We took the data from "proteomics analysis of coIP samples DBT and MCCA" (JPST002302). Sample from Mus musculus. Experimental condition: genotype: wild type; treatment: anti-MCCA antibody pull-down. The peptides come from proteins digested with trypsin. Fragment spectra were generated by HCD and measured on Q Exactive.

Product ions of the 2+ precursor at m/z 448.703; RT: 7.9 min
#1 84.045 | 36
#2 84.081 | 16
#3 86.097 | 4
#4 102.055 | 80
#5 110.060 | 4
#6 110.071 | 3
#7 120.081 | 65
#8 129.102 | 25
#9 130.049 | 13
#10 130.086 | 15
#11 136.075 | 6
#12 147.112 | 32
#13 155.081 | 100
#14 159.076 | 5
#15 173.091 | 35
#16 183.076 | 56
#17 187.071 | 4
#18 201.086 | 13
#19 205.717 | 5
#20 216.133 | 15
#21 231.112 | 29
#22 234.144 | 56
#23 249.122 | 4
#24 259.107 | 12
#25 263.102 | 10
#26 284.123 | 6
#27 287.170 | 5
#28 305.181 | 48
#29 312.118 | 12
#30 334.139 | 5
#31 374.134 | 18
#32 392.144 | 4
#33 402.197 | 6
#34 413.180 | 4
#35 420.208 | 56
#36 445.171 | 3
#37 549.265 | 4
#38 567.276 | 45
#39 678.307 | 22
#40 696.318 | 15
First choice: EAEFDASK (confidence 99%)
Modified residues: none
Chemical formula: C38H57N9O16
Backbone bonds with an ion: 6 of 7
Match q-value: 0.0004
Neutral mass: 895.391 Da
Order not shown by the fragments: E1-A2
Labelled peaks:
m/z 147.112: y1
m/z 234.144: y2
m/z 305.181: y3
m/z 420.208: y4
m/z 567.276: y5
m/z 696.318: y6
m/z 201.086: b2
m/z 129.102: y1-H2O
m/z 130.086: y1-NH3
m/z 216.133: y2-H2O
m/z 287.170: y3-H2O
m/z 402.197: y4-H2O
m/z 549.265: y5-H2O
m/z 678.307: y6-H2O
m/z 183.076: b2-H2O
m/z 312.118: b3-H2O
m/z 102.055: a1
m/z 173.091: a2
m/z 159.076: AS internal
m/z 187.071: DA internal
m/z 263.102: FD internal
m/z 334.139: FDA internal
m/z 374.134: EFD-H2O internal
m/z 392.144: EFD internal
m/z 84.045: immonium E-H2O
m/z 84.081: immonium K-NH3
m/z 120.081: immonium F